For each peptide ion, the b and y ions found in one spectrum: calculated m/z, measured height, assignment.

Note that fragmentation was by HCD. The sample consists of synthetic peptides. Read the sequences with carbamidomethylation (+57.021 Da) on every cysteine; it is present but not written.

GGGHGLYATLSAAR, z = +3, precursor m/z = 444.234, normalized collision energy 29
115.050	2	b2
159.100	2	y3(2+)
172.072	1	b3
175.119	87	y1
202.616	19	y4(2+)
246.156	64	y2
259.158	30	y5(2+)
309.131	28	b4
309.682	9	y6(2+)
317.193	169	y3
321.653	12	b7(2+)
357.172	12	b8(2+)
366.152	29	b5
404.225	999	y4
407.696	29	b9(2+)
464.238	2	b10(2+)
479.236	94	b6
517.309	290	y5
608.825	12	y12(2+)
618.357	135	y6
642.299	106	b7
689.394	26	y7
713.337	118	b8
814.384	85	b9
927.468	6	b10

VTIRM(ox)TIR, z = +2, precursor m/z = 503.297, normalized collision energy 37
175.119	999	y1
201.123	272	b2
288.203	335	y2
389.251	149	y3
470.309	109	b4
536.286	72	y4
718.392	57	b6
831.476	42	b7

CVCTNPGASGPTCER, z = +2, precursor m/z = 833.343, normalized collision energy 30
175.119	11	y1
260.106	198	b2
304.162	12	y2
420.137	164	b3
464.192	9	y3
516.232	68	y10(2+)
521.185	50	b4
635.228	65	b5
662.293	59	y5
703.793	17	y13(2+)
719.314	139	y6
806.346	208	y7
877.383	76	y8
934.405	89	y9
1031.458	999	y10
1145.500	146	y11
1246.548	136	y12
1406.579	114	y13

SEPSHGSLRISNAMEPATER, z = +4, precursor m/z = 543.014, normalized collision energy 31
175.119	148	y1
217.082	181	b2
287.153	565	y5(2+)
405.209	113	y3
476.246	229	y4
573.299	999	y5
576.294	26	b11(2+)
590.297	161	y16(3+)
619.307	118	y17(3+)
633.315	228	b12(2+)
651.658	364	y18(3+)
668.834	884	b13(2+)
702.342	194	y6
734.354	206	b14(2+)
798.875	175	b15(2+)
816.412	99	y15(2+)
884.942	27	y16(2+)

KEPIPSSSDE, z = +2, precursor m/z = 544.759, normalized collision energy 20
148.060	104	y1
258.145	66	b2
263.087	96	y2
326.687	2	b6(2+)
350.119	36	y3
355.198	13	b3
370.203	1	b7(2+)
413.719	2	b8(2+)
437.151	30	y4
468.282	966	b4
471.232	47	b9(2+)
524.183	36	y5
565.334	30	b5
621.236	999	y6
652.366	35	b6
734.320	8	y7
739.398	44	b7
826.430	78	b8
831.373	75	y8
941.457	114	b9
960.416	2	y9

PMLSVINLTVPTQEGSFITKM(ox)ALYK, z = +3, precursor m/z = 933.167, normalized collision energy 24
147.113	79	y1
229.101	471	b2
342.185	511	b3
429.217	186	b4
528.285	333	b5
641.369	332	b6
755.412	155	b7
865.445	999	y15(2+)
868.496	139	b8
965.503	889	y17(2+)
1022.045	463	y18(2+)
1068.612	130	b10
1079.067	843	y19(2+)
1135.609	737	y20(2+)
1185.143	160	y21(2+)
1228.659	473	y22(2+)
1274.681	145	y11
1285.201	229	y23(2+)